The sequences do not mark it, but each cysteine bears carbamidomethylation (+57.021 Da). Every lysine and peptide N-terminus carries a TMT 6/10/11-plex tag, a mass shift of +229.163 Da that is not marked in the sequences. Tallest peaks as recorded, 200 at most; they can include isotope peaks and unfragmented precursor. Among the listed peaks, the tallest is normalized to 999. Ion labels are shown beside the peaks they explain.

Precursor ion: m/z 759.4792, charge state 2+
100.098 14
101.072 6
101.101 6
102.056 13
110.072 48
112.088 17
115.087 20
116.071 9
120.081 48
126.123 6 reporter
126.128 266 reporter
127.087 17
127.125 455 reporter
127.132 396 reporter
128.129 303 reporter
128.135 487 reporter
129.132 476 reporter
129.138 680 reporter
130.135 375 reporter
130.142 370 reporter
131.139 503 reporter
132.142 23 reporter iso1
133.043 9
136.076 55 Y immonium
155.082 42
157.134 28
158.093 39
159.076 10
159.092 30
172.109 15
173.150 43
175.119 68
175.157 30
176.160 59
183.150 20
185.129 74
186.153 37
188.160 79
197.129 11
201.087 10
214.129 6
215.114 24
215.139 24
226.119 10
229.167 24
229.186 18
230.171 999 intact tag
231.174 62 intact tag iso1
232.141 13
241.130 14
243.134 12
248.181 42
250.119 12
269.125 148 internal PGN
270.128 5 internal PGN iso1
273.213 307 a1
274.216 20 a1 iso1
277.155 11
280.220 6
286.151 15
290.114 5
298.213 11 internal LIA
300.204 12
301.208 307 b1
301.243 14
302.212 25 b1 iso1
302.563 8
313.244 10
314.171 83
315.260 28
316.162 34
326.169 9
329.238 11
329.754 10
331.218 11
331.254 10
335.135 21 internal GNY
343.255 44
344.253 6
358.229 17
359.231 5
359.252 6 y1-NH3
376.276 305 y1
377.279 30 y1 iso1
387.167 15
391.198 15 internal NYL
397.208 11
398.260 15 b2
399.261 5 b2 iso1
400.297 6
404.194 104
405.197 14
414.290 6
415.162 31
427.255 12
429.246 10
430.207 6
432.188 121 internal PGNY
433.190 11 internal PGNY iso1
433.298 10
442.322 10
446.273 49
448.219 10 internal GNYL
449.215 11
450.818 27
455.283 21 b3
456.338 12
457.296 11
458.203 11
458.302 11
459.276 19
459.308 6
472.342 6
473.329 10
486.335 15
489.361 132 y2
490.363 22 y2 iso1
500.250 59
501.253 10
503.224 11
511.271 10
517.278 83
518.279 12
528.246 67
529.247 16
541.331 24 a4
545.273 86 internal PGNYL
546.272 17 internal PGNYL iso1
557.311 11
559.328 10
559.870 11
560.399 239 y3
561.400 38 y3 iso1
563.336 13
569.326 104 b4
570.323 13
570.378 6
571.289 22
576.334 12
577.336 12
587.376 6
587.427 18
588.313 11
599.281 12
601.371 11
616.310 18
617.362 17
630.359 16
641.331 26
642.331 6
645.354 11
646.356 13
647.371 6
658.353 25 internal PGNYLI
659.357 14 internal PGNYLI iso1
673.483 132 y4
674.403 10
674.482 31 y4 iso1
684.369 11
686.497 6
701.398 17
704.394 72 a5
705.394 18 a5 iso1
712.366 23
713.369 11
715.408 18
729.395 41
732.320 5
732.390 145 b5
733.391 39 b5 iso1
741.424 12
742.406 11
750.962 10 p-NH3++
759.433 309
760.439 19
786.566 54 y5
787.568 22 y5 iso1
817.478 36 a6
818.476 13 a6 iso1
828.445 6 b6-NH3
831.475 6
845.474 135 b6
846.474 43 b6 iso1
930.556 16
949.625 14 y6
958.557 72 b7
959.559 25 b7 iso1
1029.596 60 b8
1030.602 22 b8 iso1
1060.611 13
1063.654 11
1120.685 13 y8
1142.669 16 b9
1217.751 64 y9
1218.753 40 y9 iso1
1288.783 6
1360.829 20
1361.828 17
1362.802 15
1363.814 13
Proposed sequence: APGNYLIAIK (confidence 99%)
Modified residues: only the fixed ones | Monoisotopic mass: 1516.9383 Da | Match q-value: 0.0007 | Source protein: Filamin-C (Flnc, Q8VHX6) | Cleavage: one end was not made by the enzyme | Order not shown by the fragments: none

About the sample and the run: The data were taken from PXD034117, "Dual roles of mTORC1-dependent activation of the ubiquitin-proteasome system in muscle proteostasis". The biological source of the sample is Mus musculus. The sample: material: skeletal muscle. Enzyme used for proteolysis: trypsin. MS/MS acquired on Q Exactive HF.